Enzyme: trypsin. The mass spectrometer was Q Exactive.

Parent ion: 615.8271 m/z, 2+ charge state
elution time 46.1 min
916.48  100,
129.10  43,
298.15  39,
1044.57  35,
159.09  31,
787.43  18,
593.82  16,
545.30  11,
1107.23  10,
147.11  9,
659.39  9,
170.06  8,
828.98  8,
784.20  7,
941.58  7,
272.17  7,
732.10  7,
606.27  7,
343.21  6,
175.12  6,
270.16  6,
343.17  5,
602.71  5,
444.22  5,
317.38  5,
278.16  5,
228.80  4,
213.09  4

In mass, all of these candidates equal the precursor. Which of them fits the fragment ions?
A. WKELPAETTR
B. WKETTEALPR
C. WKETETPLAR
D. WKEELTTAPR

D (WKEELTTAPR). b and y ion matches: 5 for A, 6 for B, 5 for C and 8 for D.

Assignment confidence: 0.99
Peak annotations:
ion	m/z
immonium W	159.09
y1	175.12
y2	272.17
b2-NH3	298.15
y3	343.21
b3	444.22
y5	545.30
y7	787.43
y8	916.48
y9	1044.57